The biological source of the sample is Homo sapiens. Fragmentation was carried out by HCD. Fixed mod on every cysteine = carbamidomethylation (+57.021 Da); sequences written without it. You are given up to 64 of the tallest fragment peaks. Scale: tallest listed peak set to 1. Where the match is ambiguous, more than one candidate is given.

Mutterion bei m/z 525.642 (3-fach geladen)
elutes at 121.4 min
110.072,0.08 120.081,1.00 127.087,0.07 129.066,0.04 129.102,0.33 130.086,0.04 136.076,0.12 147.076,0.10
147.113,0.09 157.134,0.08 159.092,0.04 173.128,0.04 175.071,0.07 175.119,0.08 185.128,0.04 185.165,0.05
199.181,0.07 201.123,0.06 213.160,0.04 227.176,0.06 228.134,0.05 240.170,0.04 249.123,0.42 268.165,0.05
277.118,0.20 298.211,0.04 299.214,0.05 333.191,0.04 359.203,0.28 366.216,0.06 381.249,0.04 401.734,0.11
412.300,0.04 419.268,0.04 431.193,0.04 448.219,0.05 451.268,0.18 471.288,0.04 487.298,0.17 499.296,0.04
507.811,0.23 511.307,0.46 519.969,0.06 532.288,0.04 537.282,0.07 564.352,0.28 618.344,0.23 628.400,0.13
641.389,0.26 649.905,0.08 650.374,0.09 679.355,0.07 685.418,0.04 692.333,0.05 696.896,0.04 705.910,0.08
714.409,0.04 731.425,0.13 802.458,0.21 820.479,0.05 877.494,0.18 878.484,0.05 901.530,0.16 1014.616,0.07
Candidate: [+43.0058]-FEKLIVALMKPSR [95%] / FEK[+43.0058]LIVALMKPSR [5%]
These differ only in where the modification sits.
Modifications: carbamylation on the N-terminus
Intensity explained: 51%
From protein: Annexin A5 (ANXA5, P08758)
Location: 77-89
Annotated peaks (first sequence): [(120.08, "immonium F"), (157.13, "AL-CO internal"), (175.12, "y1"), (185.13, "AL internal"), (185.17, "IV-CO internal"), (199.18, "LI-CO internal"), (213.16, "IV internal"), (227.18, "LI internal"), (359.20, "y3"), (366.22, "y6++"), (401.73, "y7++"), (419.27, "y11+++"), (431.19, "b3-NH3"), (448.22, "b3"), (451.27, "y8++"), (487.30, "y4"), (499.30, "y9-NH3++"), (507.81, "y9++"), (519.97, "precursor-NH3+++"), (564.35, "y10++"), (618.34, "y5"), (628.40, "y11++"), (731.43, "y6"), (802.46, "y7"), (901.53, "y8"), (1014.62, "y9")]